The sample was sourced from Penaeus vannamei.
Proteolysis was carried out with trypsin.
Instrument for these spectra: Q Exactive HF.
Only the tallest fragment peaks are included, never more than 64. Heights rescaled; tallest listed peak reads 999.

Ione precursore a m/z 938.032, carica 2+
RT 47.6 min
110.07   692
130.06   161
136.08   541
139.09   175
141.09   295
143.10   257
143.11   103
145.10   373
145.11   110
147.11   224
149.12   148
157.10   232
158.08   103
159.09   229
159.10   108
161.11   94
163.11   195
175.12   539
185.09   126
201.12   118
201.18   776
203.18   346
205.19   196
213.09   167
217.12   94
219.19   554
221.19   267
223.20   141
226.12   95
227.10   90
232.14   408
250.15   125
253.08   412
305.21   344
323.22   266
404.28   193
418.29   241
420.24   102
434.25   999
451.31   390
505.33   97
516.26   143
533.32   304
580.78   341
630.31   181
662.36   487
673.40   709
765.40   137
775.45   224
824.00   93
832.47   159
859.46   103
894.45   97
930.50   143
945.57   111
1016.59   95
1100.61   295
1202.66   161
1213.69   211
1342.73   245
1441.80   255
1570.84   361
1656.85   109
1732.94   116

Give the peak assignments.
175.12,y1 +R
673.40,y6
859.46,y8 +AD
930.50,y9 +A
1100.61,y11 +GL
1213.69,y12 +L
1342.73,y13 +E
1441.80,y14 +V
434.25,b1 +[+304.2054]-E
533.32,b2 +V
662.36,b3 +E
775.45,b4 +L
832.47,b5 +G
945.57,b6 +L
1016.59,b7 +A
1202.66,b9 +AD
505.33,a2

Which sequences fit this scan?
[+304.2054]-EVELGLAADVGTLQR
Match confidence: very strong, 99%

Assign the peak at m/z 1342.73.
m/z 1342.73: y13, the last 13 residues (ELGLAADVGTLQR), charge 1+.